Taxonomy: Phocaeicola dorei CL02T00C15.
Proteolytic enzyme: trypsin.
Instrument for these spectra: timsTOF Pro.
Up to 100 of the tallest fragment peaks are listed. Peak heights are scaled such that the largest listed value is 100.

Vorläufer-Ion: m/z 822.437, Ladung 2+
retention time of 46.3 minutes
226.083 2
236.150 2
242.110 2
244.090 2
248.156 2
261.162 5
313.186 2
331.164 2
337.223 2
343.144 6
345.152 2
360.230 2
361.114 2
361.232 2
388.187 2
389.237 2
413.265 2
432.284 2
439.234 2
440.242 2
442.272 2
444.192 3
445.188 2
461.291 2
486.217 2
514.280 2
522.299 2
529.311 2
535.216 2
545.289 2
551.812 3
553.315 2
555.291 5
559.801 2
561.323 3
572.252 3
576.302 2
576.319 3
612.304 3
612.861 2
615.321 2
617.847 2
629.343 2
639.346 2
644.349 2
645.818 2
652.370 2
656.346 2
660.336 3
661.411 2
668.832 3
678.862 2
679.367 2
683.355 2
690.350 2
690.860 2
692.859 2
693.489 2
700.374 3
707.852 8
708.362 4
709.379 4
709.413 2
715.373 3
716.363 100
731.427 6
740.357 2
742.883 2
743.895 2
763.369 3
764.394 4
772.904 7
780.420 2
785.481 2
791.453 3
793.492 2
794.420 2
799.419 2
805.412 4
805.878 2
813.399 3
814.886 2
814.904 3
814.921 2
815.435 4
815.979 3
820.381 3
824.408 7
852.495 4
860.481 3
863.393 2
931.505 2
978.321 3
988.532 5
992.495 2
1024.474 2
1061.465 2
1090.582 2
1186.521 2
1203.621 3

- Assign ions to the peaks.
  y4	432.284
y5	561.323
y7	731.427
y8	860.481
y9	931.505
y10	988.532
y11(2+)	545.289
y12	1203.621
y14(2+)	716.363
y15(2+)	772.904
b5	555.291
b6	656.346
y14-NH3(2+)	707.852
y15-NH3(2+)	764.394
int PMN	343.144
int PMNT	444.192
int PMNTGA	572.252

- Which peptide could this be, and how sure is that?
  VLPMNTGAEAVETALK
ID confidence: near certain, 99%

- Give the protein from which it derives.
  ornithine aminotransferase (rocD, A0A076IMV9), residues 103 to 118.

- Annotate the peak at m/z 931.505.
  mz=931.505; ion=y9; description=the last 9 residues (AEAVETALK), charge 1+

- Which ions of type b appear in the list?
  b5 and b6.